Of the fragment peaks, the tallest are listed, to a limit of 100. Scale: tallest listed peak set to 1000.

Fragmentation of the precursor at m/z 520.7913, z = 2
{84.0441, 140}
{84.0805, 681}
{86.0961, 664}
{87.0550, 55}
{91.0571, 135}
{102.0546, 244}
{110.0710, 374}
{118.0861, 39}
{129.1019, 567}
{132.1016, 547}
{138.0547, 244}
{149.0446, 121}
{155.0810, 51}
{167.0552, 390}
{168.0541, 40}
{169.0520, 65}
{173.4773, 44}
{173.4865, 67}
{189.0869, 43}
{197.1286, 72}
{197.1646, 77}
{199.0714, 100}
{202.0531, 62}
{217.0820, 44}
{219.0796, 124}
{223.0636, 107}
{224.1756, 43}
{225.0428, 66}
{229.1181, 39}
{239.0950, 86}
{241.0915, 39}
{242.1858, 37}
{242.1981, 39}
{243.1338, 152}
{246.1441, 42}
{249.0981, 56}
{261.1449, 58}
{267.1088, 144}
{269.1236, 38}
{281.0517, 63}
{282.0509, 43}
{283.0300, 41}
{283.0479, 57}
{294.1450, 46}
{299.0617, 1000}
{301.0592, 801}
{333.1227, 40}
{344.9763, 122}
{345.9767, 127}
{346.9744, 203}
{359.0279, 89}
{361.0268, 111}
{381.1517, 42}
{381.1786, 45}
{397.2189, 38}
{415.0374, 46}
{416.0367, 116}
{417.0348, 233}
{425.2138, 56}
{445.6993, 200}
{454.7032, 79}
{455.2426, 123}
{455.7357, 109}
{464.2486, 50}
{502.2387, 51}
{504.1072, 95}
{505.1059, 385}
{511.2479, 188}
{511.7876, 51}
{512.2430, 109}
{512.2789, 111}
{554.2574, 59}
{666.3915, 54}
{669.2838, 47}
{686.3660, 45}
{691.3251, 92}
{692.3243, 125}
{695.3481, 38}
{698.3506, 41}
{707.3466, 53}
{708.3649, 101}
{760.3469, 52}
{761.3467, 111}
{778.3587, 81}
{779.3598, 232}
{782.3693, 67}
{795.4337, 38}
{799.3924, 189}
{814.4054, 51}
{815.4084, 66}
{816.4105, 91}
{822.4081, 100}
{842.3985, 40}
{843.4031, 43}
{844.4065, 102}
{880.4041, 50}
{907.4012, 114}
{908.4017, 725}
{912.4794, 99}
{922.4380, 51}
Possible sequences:
#1 KLTSVHENL, 0.98
Modified residues: none; Formula: C45H77N13O15; Calculated mass: 1039.5662 Da; Bond coverage: 7 of 8; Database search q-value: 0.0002; Protein match: E3 ubiquitin-protein ligase MYCBP2 (MYCBP2, O75592); Location: 2082-2090; Organism: Homo sapiens; Neutral mass: 1039.568 Da; Order not shown by the fragments: S4-V5
Explained peaks:
ion	m/z
imm E-H2O	84.0441
imm K-NH3	84.0805
imm L/I	86.0961
imm N	87.0550
imm E	102.0546
imm H	110.0710
y1	132.1016
b2-H2O	224.1756
y2-NH3	229.1181
b2	242.1858
y2	246.1441
b8^2	455.2426
p-H2O^2	511.7876
y4	512.2430
p-NH3^2	512.2789
b6	666.3915
y6	698.3506
y7-NH3	782.3693
b7	795.4337
y7	799.3924
y8	912.4794

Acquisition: organism=Homo sapiens. The sample: run type: fraction series; strain: SK-N-MC expressing HLA-A*02:01; material: cells; health: Ewing sarcoma; treatment: interferon gamma; dose: 100 IU/mL; time: 24 h; extract: HLA class I peptides (bb7.2 immunoprecipitation); fraction: 4. These peptides were analyzed without prior protease digestion. MS/MS on Orbitrap Fusion, fragmentation by HCD.